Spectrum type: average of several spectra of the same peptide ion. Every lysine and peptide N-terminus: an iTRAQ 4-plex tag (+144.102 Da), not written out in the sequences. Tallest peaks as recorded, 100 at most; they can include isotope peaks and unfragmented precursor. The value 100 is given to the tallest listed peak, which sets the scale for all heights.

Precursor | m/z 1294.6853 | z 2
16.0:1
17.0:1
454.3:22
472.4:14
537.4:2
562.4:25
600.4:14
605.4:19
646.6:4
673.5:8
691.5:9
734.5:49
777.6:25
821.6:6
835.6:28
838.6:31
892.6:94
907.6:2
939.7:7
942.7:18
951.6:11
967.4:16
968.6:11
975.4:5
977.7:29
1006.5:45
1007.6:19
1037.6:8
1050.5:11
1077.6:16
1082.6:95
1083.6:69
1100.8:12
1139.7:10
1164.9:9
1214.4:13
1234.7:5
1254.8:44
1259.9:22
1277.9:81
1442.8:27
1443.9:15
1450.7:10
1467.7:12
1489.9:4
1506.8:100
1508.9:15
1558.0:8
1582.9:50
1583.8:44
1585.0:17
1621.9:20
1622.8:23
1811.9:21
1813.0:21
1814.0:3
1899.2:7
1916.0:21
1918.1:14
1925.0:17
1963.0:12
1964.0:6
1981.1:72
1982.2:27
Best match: IITHPNFN(+0.98)GNTLDNDIM(+15.99)LIK - 0.98
Explained intensity: 56%
Bonds covered: 10 of 19
Peak labels: y5 777.6, y6 892.6, y7 1006.5, y9 1234.7, y12 1506.8, y13 1621.9, b3 472.4, b7 967.4, b8 1082.6, b9 1139.7, b12 1467.7, b12^2 734.5, b13 1582.9, b15 1811.9, b16 1925.0, y12-17 1489.9, y16-17 1963.0, y18-18^2 1100.8, b3-18 454.3, a7 939.7, b7 iso1 968.6, y7 iso1 1007.6, b8 iso1 1083.6, b13 iso1 1583.8, y13 iso1 1622.8, b15 iso1 1813.0, y16-17 iso1 1964.0

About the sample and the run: Species of origin: Arabidopsis thaliana. Fragmentation used: CID. Fragment masses are of low resolution, good to about 0.5 m/z.